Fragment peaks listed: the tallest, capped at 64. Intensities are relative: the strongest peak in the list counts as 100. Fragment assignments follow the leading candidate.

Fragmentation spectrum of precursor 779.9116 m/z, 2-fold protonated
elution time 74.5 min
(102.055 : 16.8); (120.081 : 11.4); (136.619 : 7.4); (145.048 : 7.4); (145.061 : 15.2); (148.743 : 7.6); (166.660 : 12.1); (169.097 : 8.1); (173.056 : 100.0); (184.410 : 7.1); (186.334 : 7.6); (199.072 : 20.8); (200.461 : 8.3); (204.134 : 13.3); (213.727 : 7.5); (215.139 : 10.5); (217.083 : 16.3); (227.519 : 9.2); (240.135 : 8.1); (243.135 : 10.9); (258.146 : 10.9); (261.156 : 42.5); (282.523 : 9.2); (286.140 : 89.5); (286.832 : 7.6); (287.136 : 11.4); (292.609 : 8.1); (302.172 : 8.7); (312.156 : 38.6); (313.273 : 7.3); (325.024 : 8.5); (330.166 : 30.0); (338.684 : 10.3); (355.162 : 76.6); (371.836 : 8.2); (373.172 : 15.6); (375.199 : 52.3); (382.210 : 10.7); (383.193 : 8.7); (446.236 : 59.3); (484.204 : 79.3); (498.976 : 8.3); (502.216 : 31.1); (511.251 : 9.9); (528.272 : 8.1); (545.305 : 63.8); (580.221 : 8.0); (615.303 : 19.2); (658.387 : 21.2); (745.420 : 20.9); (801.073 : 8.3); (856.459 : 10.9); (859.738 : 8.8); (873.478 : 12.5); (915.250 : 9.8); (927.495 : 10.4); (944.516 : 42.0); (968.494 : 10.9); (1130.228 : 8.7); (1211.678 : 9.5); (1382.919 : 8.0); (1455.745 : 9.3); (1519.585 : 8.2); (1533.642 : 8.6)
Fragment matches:
102.06	Imm-E
145.06	a_1
173.06	b_1
199.07	SE-H2O internal
204.13	y_2
215.14	EI-CO internal
217.08	SE internal
243.14	EI internal
258.15	a_2
261.16	y_3
286.14	b_2
287.14	AQS internal
312.16	LSE-H2O internal
330.17	LSE internal
355.16	b_3-H2O
373.17	b_3
375.20	y_4
446.24	y_5
484.20	b_4-H2O
502.22	b_4
545.31	y_6
615.30	b_5
658.39	y_7
745.42	y_8
856.46	y_9-NH3
873.48	y_9
927.50	y_10-NH3
944.52	y_10
Top candidate: (carb)-ELSEIAQSIVANGKG [0.99]
Modifications: carbamylation on the N-terminus
Calculated monoisotopic mass: 1557.7999 Da
Precursor error: +5.6 ppm
Intensity explained: 75%
Source protein: Fructose-bisphosphate aldolase B (ALDOB, P05062)
Residues: 15-29
Protein's organism: Homo sapiens
Residues the ladder does not order: K14-G15

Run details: The sample comes from Homo sapiens. Recorded for this sample: clinical group: histologically normal; time: adult; material: kidney; extract: basic reversed-phase peptide fractionation; method: basic reversed-phase fractionation, LTQ Orbitrap Velos; fraction: 20. Fragmentation used: HCD.